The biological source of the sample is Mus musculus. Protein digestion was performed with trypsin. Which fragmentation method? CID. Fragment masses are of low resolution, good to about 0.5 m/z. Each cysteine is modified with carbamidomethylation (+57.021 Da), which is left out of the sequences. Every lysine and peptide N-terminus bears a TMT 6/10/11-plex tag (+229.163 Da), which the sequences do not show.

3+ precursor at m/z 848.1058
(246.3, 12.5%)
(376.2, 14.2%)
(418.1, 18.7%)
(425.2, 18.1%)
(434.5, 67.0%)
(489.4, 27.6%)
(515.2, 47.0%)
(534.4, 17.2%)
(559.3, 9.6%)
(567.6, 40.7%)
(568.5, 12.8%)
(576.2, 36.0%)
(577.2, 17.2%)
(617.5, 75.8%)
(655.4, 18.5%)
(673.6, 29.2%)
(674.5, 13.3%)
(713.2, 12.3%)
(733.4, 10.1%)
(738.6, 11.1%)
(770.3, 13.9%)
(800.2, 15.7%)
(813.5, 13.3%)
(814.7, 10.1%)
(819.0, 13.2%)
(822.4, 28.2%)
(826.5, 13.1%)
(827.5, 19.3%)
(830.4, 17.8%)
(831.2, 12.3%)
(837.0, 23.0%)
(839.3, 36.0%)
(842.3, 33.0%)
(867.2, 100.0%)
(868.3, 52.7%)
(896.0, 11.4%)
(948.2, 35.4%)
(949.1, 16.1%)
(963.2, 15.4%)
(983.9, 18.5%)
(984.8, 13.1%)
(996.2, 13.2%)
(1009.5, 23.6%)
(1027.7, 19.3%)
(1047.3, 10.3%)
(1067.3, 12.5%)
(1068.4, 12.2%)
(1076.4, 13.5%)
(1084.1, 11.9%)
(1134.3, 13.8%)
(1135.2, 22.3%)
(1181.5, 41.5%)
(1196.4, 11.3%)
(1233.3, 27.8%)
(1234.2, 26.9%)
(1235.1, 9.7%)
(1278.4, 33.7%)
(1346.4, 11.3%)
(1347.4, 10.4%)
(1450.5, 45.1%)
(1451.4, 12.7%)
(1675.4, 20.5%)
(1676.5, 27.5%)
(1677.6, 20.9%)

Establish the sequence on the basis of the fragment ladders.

For precursor m/z 848.1058 and charge 3+: neutral mass 2541.296 Da.

The y-ion series, read from the C-terminus, with a start of 19.018 (water plus a proton):
y1 376.2: +357.2 = K(+229.16)
y3 576.2: +200.0 = a gap that could be A + E, or L/I + S, or T + V
y4 713.2: +137.0 = H
y5 770.3: +57.1 = G
y6 867.2: +96.9 = P
y7 996.2: +129.0 = E
y8 1067.3: +71.1 = A
y9 1196.4: +129.1 = E
From: last y ion; to: whole peptide (MH+); difference: 1345.9 = an open gap

b series, reading in from the N-terminus, initial value a proton (1.007):
b ion 819.0: +818.0 = an open gap
b ion 948.2: +129.2 = E
b ion 1134.3: +186.1 = W
b ion 1233.3: +99.0 = V
b ion 1346.4: +113.1 = L/I
b ion 1675.4: +329.0 = an open gap

Sequence with mass gaps: (818.0 Da)EWVLEAEPGH(200.0 Da)K. Leu and Ile weigh the same, so both are written L.

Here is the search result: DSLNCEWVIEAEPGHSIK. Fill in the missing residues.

Gap 818.0 -> (+229.16)-DSLNC(+57.02) (818.380)
Gap 200.0 -> SI (200.116)
The peptide's calculated mass is 2541.294 Da.

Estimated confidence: near certain
Identified fragments: y6 = 867.2, y6++ = 434.5, y6 isotope = 868.3, b7++ = 567.6, y3 = 576.2, b6 = 948.2, b9++ = 673.6, b8 = 1233.3, b8 isotope = 1234.2, b12 = 1675.4, b16++ = 1027.7, y10++ = 655.4, b15++ = 983.9, y3 isotope = 577.2, b6 isotope = 949.1, y1 = 376.2, y5 = 770.3, b7 = 1134.3, b5 = 819.0, y7 = 996.2, y8 = 1067.3, y4 = 713.2, b17++ = 1084.1, y9 = 1196.4, b9 = 1346.4, b10++ = 738.6, b9 isotope = 1347.4, y17+++ = 733.4